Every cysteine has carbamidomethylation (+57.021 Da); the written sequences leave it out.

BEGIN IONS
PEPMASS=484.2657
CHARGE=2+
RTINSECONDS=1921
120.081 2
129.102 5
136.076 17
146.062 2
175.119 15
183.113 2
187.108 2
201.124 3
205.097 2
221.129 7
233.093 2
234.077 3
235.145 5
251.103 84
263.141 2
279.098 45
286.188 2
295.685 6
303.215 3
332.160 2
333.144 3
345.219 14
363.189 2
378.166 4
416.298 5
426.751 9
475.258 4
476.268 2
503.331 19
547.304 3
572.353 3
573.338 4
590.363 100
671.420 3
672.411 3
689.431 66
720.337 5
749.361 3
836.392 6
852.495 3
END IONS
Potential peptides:
1. N(+0.98)YVSSLKR: 0.99
Mods: deamidation on N1; Formula: C42H70N12O14; Mass error: +3.5 ppm; Bonds covered: 7 of 7; Protein: Chondroitin sulfate N-acetylgalactosaminyltransferase 1 (CSGALNACT1, Q8TDX6); Protein positions: 70-77; Precursor neutral mass: 966.517 Da; Order not fixed by the main ion series: none
Ion assignments: 136.08 (imm. Y) | 175.12 (y1) | 183.11 (SL-H2O internal) | 187.11 (VS internal) | 201.12 (SL internal) | 235.15 (YV-CO internal) | 251.10 (a2) | 263.14 (YV internal) | 279.10 (b2) | 286.19 (y2-NH3) | 295.69 (y5 2+) | 303.22 (y2) | 345.22 (y6 2+) | 378.17 (b3) | 416.30 (y3) | 426.75 (y7 2+) | 475.26 (precursor-H2O 2+) | 503.33 (y4) | 572.35 (y5-H2O) | 573.34 (y5-NH3) | 590.36 (y5) | 671.42 (y6-H2O) | 672.41 (y6-NH3) | 689.43 (y6) | 852.50 (y7)

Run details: Biological source: Homo sapiens. The peptides come from proteins digested with trypsin. Dissociation method: HCD.